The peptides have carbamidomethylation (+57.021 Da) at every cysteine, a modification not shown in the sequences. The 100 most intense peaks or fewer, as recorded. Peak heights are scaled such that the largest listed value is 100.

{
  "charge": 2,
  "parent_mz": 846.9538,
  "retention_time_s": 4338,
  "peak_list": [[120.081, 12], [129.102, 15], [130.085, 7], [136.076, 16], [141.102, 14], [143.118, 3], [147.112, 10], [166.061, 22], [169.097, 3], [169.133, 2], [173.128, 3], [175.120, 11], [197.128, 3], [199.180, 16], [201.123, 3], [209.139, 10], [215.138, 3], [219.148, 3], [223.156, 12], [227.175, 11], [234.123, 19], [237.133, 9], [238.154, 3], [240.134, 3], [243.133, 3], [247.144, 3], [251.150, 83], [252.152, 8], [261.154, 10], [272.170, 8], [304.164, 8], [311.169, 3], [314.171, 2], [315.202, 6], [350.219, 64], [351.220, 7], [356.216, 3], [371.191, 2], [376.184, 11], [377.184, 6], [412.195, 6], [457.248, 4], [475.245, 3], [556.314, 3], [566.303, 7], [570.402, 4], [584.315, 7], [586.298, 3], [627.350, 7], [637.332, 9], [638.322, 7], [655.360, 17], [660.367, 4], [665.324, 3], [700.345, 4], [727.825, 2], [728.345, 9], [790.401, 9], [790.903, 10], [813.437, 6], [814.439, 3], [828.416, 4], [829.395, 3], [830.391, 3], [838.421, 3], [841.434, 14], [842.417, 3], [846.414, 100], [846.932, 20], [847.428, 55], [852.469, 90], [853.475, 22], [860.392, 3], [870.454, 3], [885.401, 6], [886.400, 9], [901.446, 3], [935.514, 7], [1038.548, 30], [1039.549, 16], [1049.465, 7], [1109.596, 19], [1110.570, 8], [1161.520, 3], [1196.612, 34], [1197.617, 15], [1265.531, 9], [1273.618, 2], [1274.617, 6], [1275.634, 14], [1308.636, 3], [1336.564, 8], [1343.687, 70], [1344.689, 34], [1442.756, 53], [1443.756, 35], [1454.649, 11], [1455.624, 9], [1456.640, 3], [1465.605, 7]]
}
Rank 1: IHVFSAWPQAVANPR
Match confidence: 99%
Modifications: none | Calculated mass: 1691.8896 Da | Precursor error: +2.0 ppm | Backbone bonds with an ion: 12 of 14 | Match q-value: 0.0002 | Observed mass: 1691.893 Da | Residues the ladder does not order: P8-Q9, A12-N13
Marked peaks: y_1 175.120, y_2 272.170, y_4 457.248, y_5 556.314, y_6 627.350, y_8 852.469, y_9 1038.548, y_10 1109.596, y_11 1196.612, y_12 1343.687, y_13 1442.756, y_14²⁺ 790.401, b_2 251.150, b_3 350.219, b_5 584.315, b_6 655.360, b_7 841.434, b_5-H2O 566.303, a_2 223.156, a_7 813.437, internal-HV-CO 209.139, internal-VF-CO 219.148, internal-HV 237.133, internal-VF 247.144, internal-WPQ 412.195, imm. F 120.081, b_2 isotope 252.152, b_3 isotope 351.220, y_14²⁺ isotope 790.903, a_7 isotope 814.439, y_8 isotope 853.475, y_9 isotope 1039.549, y_11 isotope 1197.617, y_12 isotope 1344.689, y_13 isotope 1443.756

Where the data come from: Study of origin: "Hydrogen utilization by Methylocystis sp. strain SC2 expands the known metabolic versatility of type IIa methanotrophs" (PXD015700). The biological source of the sample is Methylocystis hydrogenophila. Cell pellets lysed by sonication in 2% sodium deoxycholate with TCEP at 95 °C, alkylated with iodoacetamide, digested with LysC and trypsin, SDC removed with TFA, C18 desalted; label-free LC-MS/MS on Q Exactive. Sample conditions: strain: SC2; material: cells. Protease for the digest: trypsin. Mass spectrometer: Q Exactive.